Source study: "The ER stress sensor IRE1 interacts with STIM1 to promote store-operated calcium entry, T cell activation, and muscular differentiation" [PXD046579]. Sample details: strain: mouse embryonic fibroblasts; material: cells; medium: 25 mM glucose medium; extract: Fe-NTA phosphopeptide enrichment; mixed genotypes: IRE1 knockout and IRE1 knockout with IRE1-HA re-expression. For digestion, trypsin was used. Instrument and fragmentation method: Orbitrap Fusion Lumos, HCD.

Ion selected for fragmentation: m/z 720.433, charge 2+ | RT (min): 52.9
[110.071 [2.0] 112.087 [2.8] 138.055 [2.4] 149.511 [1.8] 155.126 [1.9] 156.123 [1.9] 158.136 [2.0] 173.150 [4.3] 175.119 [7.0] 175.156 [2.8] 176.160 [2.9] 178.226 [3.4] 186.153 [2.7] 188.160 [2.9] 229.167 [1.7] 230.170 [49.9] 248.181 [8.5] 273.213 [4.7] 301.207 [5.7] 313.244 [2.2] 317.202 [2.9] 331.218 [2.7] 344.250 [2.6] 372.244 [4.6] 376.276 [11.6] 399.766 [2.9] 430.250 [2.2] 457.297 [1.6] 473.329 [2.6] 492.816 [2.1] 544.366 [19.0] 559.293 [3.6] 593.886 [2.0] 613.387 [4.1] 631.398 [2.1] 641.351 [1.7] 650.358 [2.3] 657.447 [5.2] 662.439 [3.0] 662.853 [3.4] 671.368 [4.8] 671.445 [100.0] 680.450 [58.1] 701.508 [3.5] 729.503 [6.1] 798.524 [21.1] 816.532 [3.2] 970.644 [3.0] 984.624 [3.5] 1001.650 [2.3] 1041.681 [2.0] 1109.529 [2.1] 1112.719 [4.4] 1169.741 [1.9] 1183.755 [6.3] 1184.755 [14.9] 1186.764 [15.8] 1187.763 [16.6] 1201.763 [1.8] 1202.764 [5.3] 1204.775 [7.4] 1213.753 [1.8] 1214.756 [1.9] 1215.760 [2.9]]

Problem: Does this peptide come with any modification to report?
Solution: Yes, list a TMT 6/10/11-plex tag on the N-terminus, a TMT 6/10/11-plex tag on K3, phosphorylation on S4 and a TMT 6/10/11-plex tag on K7.

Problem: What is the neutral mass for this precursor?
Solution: Take the m/z, subtract 1.00728, multiply what remains by 2, and you get 1438.851 Da.

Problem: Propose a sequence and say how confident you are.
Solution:
* (+229.16)-AAK(+229.16)S(+79.97)PAK(+229.16), probability 95%

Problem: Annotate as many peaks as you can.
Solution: intact tag 230.170, a1 273.213, b1 301.207, a2 344.250, b2 372.244, y1 376.276, b4-H3PO4++ 399.766, y3 544.366, y4-H3PO4 613.387, p-H3PO4++ 671.445, a3 701.508, b3 729.503, b4-H3PO4 798.524, y5-H3PO4 970.644, y6-H3PO4 1041.681

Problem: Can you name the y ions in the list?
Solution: y1 and y3.

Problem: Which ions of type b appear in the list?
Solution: b1, b2 and b3.

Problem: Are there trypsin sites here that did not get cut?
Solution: 1 in total, after K3.

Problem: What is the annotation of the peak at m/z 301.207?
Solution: What appears at m/z 301.207 is b1, namely the first residue (A), charge 1+.